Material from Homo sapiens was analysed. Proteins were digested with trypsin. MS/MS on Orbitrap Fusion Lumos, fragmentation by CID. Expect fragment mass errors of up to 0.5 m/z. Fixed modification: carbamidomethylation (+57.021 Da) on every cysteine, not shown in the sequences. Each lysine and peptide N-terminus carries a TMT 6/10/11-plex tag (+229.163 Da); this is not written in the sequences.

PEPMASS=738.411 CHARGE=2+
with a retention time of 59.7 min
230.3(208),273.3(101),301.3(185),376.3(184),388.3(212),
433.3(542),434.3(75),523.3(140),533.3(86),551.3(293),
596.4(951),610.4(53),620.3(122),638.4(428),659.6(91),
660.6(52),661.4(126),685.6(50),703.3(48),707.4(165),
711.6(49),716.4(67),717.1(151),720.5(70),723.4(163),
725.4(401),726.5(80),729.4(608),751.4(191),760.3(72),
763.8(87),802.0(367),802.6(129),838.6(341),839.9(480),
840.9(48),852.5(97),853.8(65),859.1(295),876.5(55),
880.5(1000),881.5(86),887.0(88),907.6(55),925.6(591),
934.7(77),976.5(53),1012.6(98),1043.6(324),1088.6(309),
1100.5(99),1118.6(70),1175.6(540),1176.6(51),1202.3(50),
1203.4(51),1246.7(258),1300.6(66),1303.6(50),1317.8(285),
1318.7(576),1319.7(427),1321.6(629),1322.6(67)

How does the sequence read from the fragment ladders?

Neutral mass 1474.807 Da (precursor m/z 738.411, 2+).

Starting from water plus a proton (19.018), the y series reads from the C-terminus:
y1 376.3: +357.3 = K(+229.16)
y2 433.3: +57.0 = G
y3 596.4: +163.1 = Y
y4 725.4: +129.0 = E
y5 838.6: +113.2 = L/I
y6 925.6: +87.0 = S
y7 1088.6: +163.0 = Y
y8 1175.6: +87.0 = S
Gap between the last y ion and the whole peptide (MH+): 300.2 = A with the terminal +229.16

Here is the b series, read from the N-terminus and starting from a proton (1.007):
b1 301.3: +300.3 = A with the terminal +229.16
b2 388.3: +87.0 = S
b3 551.3: +163.0 = Y
b4 638.4: +87.1 = S
b5 751.4: +113.0 = L/I
b6 880.5: +129.1 = E
b7 1043.6: +163.1 = Y
b8 1100.5: +56.9 = G
Whole peptide (MH+, less water) minus the last b ion: 357.3 = K(+229.16)

The matching sequence is ASYSLEYGK, which has a calculated mass of 1474.807 Da. Telling L from I takes more than these masses.

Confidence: confident, 99%
Interpreted peaks:
a1	273.3
b1	301.3
y1	376.3
b2	388.3
y2	433.3
y2 isotope	434.3
a3	523.3
b3-H2O	533.3
b3	551.3
y3	596.4
a4	610.4
b4-H2O	620.3
b4	638.4
y4-H2O	707.4
a5	723.4
y4	725.4
y4 isotope	726.5
prec-H2O²⁺	729.4
b5	751.4
y5	838.6
a6	852.5
b6	880.5
b6 isotope	881.5
y6-H2O	907.6
y6	925.6
b7	1043.6
y7	1088.6
b8	1100.5
y8	1175.6
y8 isotope	1176.6